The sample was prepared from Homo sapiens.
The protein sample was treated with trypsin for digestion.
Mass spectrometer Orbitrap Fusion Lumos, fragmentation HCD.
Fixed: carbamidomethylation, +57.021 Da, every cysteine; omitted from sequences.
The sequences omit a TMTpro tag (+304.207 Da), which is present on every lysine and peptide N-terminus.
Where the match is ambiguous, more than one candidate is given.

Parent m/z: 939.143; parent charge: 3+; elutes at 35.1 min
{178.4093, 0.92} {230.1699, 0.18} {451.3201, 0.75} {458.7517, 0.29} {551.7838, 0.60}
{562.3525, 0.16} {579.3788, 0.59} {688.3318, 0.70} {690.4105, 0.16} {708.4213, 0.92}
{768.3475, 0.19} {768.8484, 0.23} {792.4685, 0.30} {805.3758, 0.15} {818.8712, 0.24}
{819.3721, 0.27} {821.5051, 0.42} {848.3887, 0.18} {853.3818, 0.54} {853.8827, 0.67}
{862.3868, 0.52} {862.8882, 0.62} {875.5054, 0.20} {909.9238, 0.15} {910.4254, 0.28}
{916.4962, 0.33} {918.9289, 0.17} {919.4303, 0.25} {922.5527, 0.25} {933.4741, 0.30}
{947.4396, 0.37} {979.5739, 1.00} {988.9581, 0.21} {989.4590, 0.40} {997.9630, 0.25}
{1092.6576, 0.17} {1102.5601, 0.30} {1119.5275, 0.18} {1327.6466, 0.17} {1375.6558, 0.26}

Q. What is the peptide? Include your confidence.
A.
* WRPGDADGTDCTSIGTIEQK	99%

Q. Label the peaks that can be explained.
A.
451.3201  y1
458.7517  b5^2
551.7838  b7^2
562.3525  y2-NH3
579.3788  y2
688.3318  b10^2
690.4105  y3-H2O
708.4213  y3
768.3475  b11^2
768.8484  b11^2 isotope
818.8712  b12^2
819.3721  b12^2 isotope
821.5051  y4
853.3818  b13-H2O^2
853.8827  b13-H2O^2 isotope
862.3868  b13^2
862.8882  b13^2 isotope
909.9238  b14-H2O^2
910.4254  b14-H2O^2 isotope
916.4962  b5
918.9289  b14^2
919.4303  b14^2 isotope
922.5527  y5
933.4741  p-NH3^3
947.4396  b15^2
979.5739  y6
988.9581  b16-H2O^2
989.4590  b16-NH3^2
997.9630  b16^2
1092.6576  y7
1102.5601  b7
1375.6558  b10